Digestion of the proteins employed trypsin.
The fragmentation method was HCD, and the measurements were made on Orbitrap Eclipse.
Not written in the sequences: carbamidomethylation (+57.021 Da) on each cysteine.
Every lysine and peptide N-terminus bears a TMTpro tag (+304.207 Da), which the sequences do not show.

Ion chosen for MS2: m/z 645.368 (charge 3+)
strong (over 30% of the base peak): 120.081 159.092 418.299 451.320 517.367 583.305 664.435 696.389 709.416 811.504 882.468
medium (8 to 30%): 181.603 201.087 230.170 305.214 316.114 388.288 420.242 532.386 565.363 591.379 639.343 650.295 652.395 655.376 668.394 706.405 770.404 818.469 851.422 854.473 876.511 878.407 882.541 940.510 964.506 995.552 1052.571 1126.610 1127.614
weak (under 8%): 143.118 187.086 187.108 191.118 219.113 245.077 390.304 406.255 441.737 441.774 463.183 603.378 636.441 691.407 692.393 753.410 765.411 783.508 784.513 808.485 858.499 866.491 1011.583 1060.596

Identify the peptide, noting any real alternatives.
LVFFAEDVGSNK 99%

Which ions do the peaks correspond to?
b3+ 664.435
y1+ 451.320
y4+ 709.416
imm(F) 120.081
b2+ 517.367
b4+ 811.504
b1+ 418.299
b7+ isotope 1127.614
b7+ 1126.610
b5+ 882.541
y3+ 652.395
intact tag 305.214
y2+ 565.363
int AED 316.114
int AE 201.087
a1+ 390.304
y4-H2O+ 691.407
y4-NH3+ 692.393
a3+ 636.441
y5+ 808.485
int FAED 463.183
int FA 219.113
int ED 245.077
int FA-CO 191.118
a4+ 783.508
b6+ 1011.583

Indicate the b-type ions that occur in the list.
b1, b2, b3, b4, b5, b6 and b7.

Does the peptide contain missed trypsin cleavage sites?
Count: 0.

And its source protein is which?
Amyloid-beta precursor protein (App, P12023), residues 688 to 699.

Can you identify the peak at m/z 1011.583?
m/z 1011.583 is identified as b6+, representing the first 6 residues (LVFFAE), charge 1+.